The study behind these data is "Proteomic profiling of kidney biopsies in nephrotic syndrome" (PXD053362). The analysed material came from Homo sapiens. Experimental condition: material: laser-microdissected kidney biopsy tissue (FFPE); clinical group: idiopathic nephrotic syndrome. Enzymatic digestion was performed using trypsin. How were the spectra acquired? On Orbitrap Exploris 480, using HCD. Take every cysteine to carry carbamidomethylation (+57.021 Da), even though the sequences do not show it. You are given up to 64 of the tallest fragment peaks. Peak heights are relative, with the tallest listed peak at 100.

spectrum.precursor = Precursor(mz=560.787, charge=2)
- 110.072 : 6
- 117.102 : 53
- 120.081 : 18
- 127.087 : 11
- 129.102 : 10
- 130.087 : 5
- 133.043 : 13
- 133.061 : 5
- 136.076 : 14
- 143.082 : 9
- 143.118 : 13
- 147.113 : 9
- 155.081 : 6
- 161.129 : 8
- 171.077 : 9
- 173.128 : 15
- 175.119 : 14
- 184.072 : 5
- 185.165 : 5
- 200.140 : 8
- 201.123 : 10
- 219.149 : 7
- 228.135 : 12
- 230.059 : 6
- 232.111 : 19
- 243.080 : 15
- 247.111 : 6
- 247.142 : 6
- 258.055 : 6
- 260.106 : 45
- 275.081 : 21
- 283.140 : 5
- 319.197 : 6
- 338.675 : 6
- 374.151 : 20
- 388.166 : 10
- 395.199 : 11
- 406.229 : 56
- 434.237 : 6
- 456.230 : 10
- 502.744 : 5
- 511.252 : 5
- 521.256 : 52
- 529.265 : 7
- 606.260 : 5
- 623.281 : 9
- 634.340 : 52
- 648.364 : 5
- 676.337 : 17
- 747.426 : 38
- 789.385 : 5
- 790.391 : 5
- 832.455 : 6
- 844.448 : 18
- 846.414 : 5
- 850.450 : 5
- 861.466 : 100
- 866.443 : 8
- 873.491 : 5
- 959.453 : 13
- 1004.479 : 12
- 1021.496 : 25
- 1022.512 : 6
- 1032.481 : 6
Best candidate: no confident match
Precursor neutral mass: 1119.559 Da